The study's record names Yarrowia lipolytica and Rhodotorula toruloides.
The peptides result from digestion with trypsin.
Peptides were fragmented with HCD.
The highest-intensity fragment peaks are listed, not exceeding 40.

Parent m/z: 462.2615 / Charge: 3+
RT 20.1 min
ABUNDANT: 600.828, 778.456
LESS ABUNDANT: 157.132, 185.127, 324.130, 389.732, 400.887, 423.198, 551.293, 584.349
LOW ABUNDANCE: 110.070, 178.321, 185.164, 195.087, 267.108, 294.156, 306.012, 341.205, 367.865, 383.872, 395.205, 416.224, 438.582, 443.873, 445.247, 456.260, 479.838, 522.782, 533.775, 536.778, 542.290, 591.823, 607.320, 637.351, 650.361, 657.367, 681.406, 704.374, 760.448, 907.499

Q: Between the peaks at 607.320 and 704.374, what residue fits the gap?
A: Difference 97.054, in line with proline (P) (residue mass 97.053).

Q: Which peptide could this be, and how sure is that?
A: ALVGHEPPPRPSK
Match confidence: 0.99

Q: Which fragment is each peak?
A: y5 (584.35) | y6 (681.41) | y6²⁺ (341.21) | y7 (778.46) | y7²⁺ (389.73) | y8 (907.50) | y9²⁺ (522.78) | y10²⁺ (551.29) | y10³⁺ (367.87) | y11²⁺ (600.83) | y11³⁺ (400.89) | y12²⁺ (657.37) | y12³⁺ (438.58) | b2 (185.13) | b6 (607.32) | b7 (704.37) | y7-H2O (760.45) | y8-H2O²⁺ (445.25) | y10-H2O²⁺ (542.29) | y11-H2O²⁺ (591.82) | a2 (157.13) | precursor-H2O³⁺ (456.26) | int(GH) (195.09) | int(HE) (267.11) | int(VGH) (294.16) | int(GHE) (324.13) | int(VGHE) (423.20) | imm(H) (110.07)